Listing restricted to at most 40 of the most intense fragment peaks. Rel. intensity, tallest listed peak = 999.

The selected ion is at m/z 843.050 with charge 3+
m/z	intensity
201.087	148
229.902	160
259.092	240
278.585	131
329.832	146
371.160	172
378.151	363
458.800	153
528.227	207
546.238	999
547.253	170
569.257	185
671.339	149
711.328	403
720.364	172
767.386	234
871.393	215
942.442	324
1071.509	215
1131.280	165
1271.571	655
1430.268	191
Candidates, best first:
1. GAEKE(cam)VEAAEEAPAAEAEAAPATEE, very low
2. GAE(cam)KEVEAAEEAPAAEAEAAPATEE, very low
3. (cam)-GAEKEVEAAEEAPAAEAEAAPATEE, very low
4. GAEK(cam)EVEAAEEAPAAEAEAAPATEE, very low
The fragments leave the site open.
Matched peaks for the leading candidate: y5 546.238 | b12 1271.571 | b14-H2O^2+ 711.328 | y3 378.151 | b9 942.442 | y2-H2O 259.092 | b10 1071.509 | b8 871.393 | y5-H2O 528.227 | int PAAEAE 569.257 | b14^2+ 720.364 | b6 671.339 | int AE 201.087

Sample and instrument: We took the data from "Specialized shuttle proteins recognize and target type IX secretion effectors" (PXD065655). Organism(s): Flavobacterium johnsoniae. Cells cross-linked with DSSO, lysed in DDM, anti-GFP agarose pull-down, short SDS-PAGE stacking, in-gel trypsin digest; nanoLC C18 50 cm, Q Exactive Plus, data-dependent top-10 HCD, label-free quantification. Sample details: strain: CJ1827 (streptomycin-resistant derivative of ATCC 17061); material: cell lysate; medium: Casitone Yeast Extract (CYE); extract: anti-GFP co-immunoprecipitation after DSSO cross-linking. Enzymatic digestion was performed using trypsin. Mass spectrometer: Q Exactive Plus. Fragment m/z values are singly charged equivalents where a charge could be assigned, and as recorded otherwise.